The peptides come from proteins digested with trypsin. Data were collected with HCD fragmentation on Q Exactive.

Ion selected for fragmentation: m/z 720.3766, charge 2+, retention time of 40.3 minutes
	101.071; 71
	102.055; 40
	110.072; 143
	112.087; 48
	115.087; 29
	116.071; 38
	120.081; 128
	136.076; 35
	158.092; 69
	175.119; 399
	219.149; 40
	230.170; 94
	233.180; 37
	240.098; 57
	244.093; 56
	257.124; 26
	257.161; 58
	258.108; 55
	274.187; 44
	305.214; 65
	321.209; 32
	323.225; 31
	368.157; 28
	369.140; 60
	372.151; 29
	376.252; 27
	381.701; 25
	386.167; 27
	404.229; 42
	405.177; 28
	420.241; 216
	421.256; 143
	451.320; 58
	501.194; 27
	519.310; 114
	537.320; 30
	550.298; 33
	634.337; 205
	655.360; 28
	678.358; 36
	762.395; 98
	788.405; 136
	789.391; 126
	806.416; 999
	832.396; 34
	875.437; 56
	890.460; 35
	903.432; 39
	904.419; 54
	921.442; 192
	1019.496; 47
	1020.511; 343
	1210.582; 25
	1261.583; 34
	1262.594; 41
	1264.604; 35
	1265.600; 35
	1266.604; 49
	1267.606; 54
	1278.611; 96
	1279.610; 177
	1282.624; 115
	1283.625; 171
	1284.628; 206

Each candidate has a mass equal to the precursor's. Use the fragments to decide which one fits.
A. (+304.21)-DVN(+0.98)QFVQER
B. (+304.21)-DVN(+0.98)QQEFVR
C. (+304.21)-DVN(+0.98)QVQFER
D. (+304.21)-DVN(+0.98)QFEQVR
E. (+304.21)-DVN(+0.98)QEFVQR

(+304.21)-DVN(+0.98)QQEFVR, candidate B.

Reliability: secure
Annotated peaks: 101.071 = imm Q, 102.055 = imm E, 112.087 = imm R-NH3, 120.081 = imm F, 158.092 = y1-NH3, 175.119 = y1, 240.098 = QE-H2O internal, 244.093 = N(+0.98)Q internal, 257.124 = QQ internal, 257.161 = y2-NH3, 258.108 = QE internal, 274.187 = y2, 305.214 = intact tag, 368.157 = QQE-H2O internal, 372.151 = N(+0.98)QQ internal, 386.167 = QQE internal, 404.229 = y3-NH3, 405.177 = QEF internal, 420.241 = b1, 421.256 = y3, 501.194 = N(+0.98)QQE internal, 519.310 = b2, 550.298 = y4, 634.337 = b3, 678.358 = y5, 762.395 = b4, 788.405 = y6-H2O, 789.391 = y6-NH3, 806.416 = y6, 890.460 = b5, 903.432 = y7-H2O, 904.419 = y7-NH3, 921.442 = y7, 1019.496 = b6, 1020.511 = y8